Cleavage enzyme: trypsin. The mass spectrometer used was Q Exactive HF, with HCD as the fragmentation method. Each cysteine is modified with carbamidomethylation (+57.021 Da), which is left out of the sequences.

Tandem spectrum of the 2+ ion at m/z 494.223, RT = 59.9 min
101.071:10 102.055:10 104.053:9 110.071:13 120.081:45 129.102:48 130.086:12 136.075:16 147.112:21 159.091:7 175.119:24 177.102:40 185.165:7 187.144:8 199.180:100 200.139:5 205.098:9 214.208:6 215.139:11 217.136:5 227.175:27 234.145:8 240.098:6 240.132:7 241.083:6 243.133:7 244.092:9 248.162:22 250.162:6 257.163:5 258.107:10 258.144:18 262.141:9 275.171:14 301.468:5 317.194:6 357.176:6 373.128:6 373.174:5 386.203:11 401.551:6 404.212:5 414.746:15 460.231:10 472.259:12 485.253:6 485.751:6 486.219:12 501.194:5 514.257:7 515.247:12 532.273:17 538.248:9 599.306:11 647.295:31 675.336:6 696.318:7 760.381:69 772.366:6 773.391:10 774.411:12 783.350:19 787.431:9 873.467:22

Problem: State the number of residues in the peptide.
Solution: Residues: 9.

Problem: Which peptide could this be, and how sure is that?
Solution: GFSGTFEDK (99%)

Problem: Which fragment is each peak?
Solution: y1-18 (129.10), imm(F) (120.08), a2 (177.10), y1 (147.11), y7 (783.35), y1-17 (130.09), imm(E) (102.06), b2 (205.10), y4 (538.25), y2 (262.14), y6 (696.32), y3-18 (373.17)

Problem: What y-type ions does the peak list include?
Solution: y1, y2, y4, y6 and y7.

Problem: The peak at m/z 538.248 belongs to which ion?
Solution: Identity of m/z 538.248: y4 - the last 4 residues (FEDK), charge 1+.

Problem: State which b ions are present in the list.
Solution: b2.

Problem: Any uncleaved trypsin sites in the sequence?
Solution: No missed sites.